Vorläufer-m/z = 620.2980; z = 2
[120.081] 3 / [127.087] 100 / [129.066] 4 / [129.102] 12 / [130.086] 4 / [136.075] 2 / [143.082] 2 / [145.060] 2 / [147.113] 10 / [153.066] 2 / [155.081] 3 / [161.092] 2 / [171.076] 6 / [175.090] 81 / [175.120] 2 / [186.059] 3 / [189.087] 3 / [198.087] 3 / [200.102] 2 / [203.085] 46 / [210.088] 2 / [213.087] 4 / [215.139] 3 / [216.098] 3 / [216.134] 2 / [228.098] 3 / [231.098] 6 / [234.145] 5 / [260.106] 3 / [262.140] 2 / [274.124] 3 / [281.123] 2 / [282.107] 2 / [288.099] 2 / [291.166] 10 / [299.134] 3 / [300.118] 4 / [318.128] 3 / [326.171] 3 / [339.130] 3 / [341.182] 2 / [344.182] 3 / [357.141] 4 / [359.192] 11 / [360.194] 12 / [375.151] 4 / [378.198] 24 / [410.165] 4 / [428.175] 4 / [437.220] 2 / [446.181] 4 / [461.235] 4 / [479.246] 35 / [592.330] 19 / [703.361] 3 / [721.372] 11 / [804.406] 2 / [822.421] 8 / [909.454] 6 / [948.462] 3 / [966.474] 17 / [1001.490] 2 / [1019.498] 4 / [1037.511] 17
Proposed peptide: AMAGSTEITSGSK (99%)
Modifications: none | Calculated mass: 1238.5813 Da | Bonds covered: 11 of 12 | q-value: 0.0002
Assigned peaks:
| m/z | ion |
|---|---|
| 175.090 | a2 |
| 203.085 | b2 |
| 479.246 | y5 |
| 378.198 | y4 |
| 592.330 | y6 |
| 1037.511 | y11 |
| 966.474 | y10 |
| 129.102 | y1-18 |
| 359.192 | int(ITSG) |
| 721.372 | y7 |
| 291.166 | y3 |
| 147.113 | y1 |
| 822.421 | y8 |
| 909.454 | y9 |
| 231.098 | int(TE) |
| 171.076 | int(ST-18) |
| 234.145 | y2 |
| 213.087 | int(TE-18) |
| 129.066 | int(AG) |
| 130.086 | y1-17 |
| 1019.498 | y11-18 |
| 461.235 | y5-18 |
| 375.151 | int(GSTE) |
| 300.118 | int(STE-18) |
| 948.462 | y10-18 |
| 189.087 | int(ST) |
| 318.128 | int(STE) |
| 216.098 | int(AGS) |
| 326.171 | int(TEI-18) |
| 274.124 | b3 |
| 703.361 | y7-18 |
| 215.139 | int(IT) |
| 198.087 | int(AGS-18) |
| 344.182 | int(TEI) |
| 260.106 | int(MAG) |
| 216.134 | y2-18 |
| 161.092 | int(ST-28) |
| 145.060 | int(GS) |
| 804.406 | y8-18 |

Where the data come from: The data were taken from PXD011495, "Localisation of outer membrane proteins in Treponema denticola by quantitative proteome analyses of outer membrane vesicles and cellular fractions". Species sampled: Treponema denticola ATCC 35405. Digested with trypsin. Measured on Q Exactive.